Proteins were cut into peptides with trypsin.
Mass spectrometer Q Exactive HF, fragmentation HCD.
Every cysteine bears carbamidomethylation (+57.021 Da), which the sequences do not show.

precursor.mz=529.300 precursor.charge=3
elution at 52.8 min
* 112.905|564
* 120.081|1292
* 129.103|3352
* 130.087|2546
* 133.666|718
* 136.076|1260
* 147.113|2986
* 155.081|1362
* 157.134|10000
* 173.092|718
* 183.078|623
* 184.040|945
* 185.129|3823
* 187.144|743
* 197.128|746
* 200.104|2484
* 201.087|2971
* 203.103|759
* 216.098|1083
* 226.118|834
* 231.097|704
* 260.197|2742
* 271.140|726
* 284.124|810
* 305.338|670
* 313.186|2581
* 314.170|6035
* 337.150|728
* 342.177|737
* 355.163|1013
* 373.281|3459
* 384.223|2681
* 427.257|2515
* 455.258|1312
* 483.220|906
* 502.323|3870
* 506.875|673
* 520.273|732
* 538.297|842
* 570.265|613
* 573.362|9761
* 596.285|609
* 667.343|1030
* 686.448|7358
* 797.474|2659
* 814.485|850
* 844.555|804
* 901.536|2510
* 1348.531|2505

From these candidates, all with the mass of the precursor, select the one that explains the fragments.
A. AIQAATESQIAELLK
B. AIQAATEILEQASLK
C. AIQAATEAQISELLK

A = AIQAATESQIAELLK.

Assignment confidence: 0.99
Interpreted peaks: 129.103 [y1-H2O] | 130.087 [y1-NH3] | 147.113 [y1] | 155.081 [int AT-H2O] | 157.134 [a2] | 173.092 [int AT] | 183.078 [int AE-H2O] | 185.129 [b2] | 187.144 [y3++] | 200.104 [int QA] | 201.087 [int AE] | 203.103 [int TE-CO] | 216.098 [int SQ] | 231.097 [int TE] | 260.197 [y2] | 271.140 [int QAA] | 313.186 [b3] | 314.170 [int IAE] | 373.281 [y3] | 384.223 [b4] | 427.257 [int IAEL] | 455.258 [b5] | 502.323 [y4] | 538.297 [b6-H2O] | 573.362 [y5] | 667.343 [b7-H2O] | 686.448 [y6] | 797.474 [y7-NH3] | 901.536 [y8]